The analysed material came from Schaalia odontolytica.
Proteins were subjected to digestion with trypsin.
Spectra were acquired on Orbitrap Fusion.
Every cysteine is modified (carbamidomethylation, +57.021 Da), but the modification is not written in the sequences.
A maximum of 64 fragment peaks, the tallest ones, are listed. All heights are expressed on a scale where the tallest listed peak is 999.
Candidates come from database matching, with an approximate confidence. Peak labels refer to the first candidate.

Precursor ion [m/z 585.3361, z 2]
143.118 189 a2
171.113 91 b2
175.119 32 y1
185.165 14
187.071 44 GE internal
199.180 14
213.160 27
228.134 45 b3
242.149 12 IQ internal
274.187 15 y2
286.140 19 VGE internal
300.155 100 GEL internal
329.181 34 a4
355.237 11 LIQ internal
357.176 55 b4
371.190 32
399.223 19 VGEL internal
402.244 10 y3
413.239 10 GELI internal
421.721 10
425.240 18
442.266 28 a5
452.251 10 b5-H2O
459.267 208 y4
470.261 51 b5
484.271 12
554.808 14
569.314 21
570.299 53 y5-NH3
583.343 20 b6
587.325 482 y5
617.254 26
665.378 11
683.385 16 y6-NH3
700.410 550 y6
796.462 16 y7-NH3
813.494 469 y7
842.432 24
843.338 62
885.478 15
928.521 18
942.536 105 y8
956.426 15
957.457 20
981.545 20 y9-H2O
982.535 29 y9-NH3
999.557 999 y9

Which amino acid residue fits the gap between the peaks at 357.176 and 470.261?
Measured gap 113.085 versus residue mass 113.084: a match to leucine or isoleucine (L/I).

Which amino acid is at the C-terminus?
That is arginine (R).

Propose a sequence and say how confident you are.
AVGELIQGQVR (very high, 99%)

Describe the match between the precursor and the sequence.
That is an error of +1.0 ppm, since the calculated m/z is 585.3355.